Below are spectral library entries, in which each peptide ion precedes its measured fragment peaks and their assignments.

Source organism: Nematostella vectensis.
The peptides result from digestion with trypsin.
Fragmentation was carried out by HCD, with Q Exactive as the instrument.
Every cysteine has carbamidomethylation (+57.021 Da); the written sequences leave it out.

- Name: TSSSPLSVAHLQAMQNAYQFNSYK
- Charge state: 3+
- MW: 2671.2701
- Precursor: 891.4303
* mass=189.0869;height=73 b2
* mass=211.1437;height=16 PL internal
* mass=240.0974;height=15
* mass=258.1082;height=36 b3-H2O
* mass=311.1707;height=21
* mass=327.1293;height=17
* mass=345.1407;height=32 b4-H2O
* mass=397.2069;height=16 y3
* mass=511.2493;height=24 y4
* mass=658.3198;height=39 y5
* mass=670.3901;height=15
* mass=718.4244;height=14
* mass=727.3718;height=42
* mass=730.3282;height=18
* mass=733.3890;height=14
* mass=758.8830;height=14
* mass=759.3759;height=15 b8
* mass=786.3802;height=31 y6
* mass=829.1094;height=15
* mass=848.4210;height=21
* mass=862.4108;height=16 b17^2+
* mass=874.3950;height=26
* mass=949.4369;height=51 y7
* mass=957.4572;height=16 y16^2+
* mass=1020.4774;height=31 y8
* mass=1037.5342;height=14
* mass=1050.4983;height=19 y18^2+
* mass=1107.5504;height=17
* mass=1134.5208;height=40 y9
* mass=1147.0621;height=18 y20-NH3^2+
* mass=1155.5649;height=100 y20^2+
* mass=1199.0913;height=24 y21^2+
* mass=1212.5778;height=18
* mass=1242.6085;height=35 y22^2+
* mass=1245.5526;height=14 y10-NH3
* mass=1262.5770;height=18 y10
* mass=1372.6080;height=14
* mass=1393.6218;height=20 y11
* mass=1464.6487;height=23 y12
* mass=1593.7140;height=16
Match probability: 0.99